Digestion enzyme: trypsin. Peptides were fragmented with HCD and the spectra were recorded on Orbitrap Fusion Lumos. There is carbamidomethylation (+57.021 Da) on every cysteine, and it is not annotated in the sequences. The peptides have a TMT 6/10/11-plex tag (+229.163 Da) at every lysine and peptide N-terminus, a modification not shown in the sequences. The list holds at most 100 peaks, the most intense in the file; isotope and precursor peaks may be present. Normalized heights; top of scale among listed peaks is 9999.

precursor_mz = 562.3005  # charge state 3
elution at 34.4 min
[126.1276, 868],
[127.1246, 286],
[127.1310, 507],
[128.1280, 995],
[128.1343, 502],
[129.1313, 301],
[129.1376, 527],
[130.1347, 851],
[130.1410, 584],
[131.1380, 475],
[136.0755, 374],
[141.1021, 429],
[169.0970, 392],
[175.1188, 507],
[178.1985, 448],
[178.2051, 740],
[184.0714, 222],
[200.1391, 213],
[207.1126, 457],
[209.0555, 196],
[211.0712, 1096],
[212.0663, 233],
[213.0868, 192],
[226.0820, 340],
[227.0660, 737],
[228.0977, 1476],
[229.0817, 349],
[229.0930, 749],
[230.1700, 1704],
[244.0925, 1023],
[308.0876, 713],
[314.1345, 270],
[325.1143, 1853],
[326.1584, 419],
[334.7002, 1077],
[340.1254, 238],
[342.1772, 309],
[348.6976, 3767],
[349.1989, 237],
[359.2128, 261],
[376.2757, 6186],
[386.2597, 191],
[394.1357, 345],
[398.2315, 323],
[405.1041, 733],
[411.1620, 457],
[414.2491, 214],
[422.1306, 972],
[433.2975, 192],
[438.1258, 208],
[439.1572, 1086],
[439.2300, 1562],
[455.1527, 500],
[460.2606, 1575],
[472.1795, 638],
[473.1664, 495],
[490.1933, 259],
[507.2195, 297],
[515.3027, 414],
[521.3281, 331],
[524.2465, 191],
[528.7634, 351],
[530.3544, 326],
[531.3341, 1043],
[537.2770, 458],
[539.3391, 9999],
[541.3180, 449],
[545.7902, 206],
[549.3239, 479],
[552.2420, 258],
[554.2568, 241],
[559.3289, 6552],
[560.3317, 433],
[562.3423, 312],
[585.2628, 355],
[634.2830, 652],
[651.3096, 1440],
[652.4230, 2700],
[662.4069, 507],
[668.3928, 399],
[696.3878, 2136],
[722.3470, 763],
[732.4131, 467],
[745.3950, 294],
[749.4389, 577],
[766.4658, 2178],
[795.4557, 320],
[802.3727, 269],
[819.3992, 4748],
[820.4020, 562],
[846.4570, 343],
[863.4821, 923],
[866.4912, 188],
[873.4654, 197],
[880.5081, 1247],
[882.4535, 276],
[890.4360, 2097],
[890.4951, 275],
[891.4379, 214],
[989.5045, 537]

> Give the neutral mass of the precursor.
The neutral mass is 1683.880 Da, from (m/z − 1.00728) × 3.

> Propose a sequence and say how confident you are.
ETVHVAPAPDTYR - 99%

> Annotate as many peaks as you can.
126.1276 is reporter, 127.1246 is reporter, 127.1310 is reporter, 128.1280 is reporter, 128.1343 is reporter, 129.1313 is reporter, 129.1376 is reporter, 130.1347 is reporter, 130.1410 is reporter, 131.1380 is reporter, 136.0755 is Y immonium, 175.1188 is y1, 230.1700 is tag ion, 314.1345 is int. PDT, 326.1584 is y5++, 348.6976 is b4++, 349.1989 is b4++ M+1, 359.2128 is b1, 398.2315 is b5++, 439.2300 is y3, 460.2606 is b2, 531.3341 is a3, 541.3180 is b3-H2O, 554.2568 is y4, 559.3289 is b3, 560.3317 is b3 M+1, 634.2830 is y5-NH3, 651.3096 is y5, 668.3928 is a4, 696.3878 is b4, 722.3470 is y6, 795.4557 is b5, 802.3727 is y7-NH3, 819.3992 is y7, 820.4020 is y7 M+1, 866.4912 is b6, 890.4360 is y8, 891.4379 is y8 M+1, 989.5045 is y9

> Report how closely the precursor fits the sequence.
The computed m/z is 562.3001; the error is therefore +0.8 ppm.